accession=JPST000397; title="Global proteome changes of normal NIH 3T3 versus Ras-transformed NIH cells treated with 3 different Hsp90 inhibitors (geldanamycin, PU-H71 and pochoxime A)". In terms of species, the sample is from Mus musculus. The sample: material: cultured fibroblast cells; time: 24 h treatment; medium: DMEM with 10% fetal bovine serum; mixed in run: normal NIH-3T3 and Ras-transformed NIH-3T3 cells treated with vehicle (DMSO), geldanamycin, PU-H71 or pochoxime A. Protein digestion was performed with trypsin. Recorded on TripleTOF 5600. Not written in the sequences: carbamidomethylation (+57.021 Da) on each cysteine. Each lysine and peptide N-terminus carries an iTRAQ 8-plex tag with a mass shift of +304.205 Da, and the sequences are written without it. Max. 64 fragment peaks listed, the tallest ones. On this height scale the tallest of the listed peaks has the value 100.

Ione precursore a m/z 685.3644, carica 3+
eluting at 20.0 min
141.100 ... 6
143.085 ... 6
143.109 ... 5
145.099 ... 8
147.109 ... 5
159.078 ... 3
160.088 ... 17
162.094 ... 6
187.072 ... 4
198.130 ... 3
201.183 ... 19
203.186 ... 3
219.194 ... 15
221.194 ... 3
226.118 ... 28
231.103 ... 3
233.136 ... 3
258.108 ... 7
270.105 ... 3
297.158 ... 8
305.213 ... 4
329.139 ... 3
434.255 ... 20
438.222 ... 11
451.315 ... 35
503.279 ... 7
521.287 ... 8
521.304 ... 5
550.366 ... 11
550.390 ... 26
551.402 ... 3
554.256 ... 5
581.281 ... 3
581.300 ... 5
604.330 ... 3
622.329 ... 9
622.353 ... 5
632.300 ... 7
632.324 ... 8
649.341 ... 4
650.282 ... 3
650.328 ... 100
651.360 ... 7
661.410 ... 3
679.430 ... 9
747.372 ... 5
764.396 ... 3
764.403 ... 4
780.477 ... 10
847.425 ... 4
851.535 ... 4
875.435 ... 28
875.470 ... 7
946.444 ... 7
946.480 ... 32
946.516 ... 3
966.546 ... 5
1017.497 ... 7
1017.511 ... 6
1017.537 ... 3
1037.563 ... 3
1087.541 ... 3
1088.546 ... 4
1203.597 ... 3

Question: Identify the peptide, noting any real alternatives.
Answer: {"ESEPQAAADATEVK": 0.99}

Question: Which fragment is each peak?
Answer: 159.08 is AD-CO internal; 187.07 is AD internal; 226.12 is PQ internal; 258.11 is AAD internal; 297.16 is PQA internal; 305.21 is cleaved tag; 434.26 is b1; 451.32 is y1; 503.28 is b2-H2O; 521.29 is b2; 550.39 is y2; 554.26 is PQAAAD internal; 622.33 is a3; 632.32 is b3-H2O; 650.33 is b3; 661.41 is y3-H2O; 679.43 is y3; 747.37 is b4; 780.48 is y4; 875.44 is b5; 946.48 is b6; 966.55 is y6; 1017.51 is b7; 1037.56 is y7; 1088.55 is b8; 1203.60 is b9